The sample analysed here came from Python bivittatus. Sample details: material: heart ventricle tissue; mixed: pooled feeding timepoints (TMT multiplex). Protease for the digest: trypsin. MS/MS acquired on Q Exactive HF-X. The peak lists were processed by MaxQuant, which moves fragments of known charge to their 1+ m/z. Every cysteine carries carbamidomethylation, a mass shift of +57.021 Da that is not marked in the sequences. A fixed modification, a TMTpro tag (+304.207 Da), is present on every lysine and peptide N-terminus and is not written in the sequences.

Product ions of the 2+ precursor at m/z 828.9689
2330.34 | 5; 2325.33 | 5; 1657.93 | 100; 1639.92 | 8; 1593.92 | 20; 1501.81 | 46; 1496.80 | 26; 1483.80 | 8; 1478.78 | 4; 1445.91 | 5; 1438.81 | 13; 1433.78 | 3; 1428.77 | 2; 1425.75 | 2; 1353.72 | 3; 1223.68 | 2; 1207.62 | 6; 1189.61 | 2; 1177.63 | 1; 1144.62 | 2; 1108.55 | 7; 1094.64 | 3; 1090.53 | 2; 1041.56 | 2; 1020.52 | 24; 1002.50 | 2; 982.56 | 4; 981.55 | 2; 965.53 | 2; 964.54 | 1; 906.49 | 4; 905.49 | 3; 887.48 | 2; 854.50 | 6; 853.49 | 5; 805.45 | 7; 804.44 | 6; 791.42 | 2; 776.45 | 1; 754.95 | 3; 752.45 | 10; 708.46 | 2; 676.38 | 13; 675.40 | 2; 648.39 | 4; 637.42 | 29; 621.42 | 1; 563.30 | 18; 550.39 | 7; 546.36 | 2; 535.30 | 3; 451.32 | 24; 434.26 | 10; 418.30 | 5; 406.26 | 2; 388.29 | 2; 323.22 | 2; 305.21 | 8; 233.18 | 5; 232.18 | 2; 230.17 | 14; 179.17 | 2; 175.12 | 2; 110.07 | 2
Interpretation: EEIQTN(+0.98)SVK
Reliability: 99%
Modifications: deamidation on N6; Molecular formula: C59[13C]14H123N13[15N]4O25; Precursor mass error: +0.3 ppm; Explained intensity: 34%; Bond coverage: 8 of 8; Protein match: Xin actin-binding repeat-containing protein 1-like (LOC103065898, A0A9F5MTW9); Position in protein: 292-300
Ions assigned: 451.32 = y(1); 550.39 = y(2); 637.42 = y(3); 752.45 = y(4); 853.49 = y(5); 981.55 = y(6); 1094.64 = y(7); 1223.68 = y(8); 434.26 = b(1); 563.30 = b(2); 676.38 = b(3); 804.44 = b(4); 905.49 = b(5); 1020.52 = b(6); 887.48 = b(5)-18; 1002.50 = b(6)-18; 406.26 = a(1); 535.30 = a(2); 648.39 = a(3); 776.45 = a(4); 305.21 = tag ion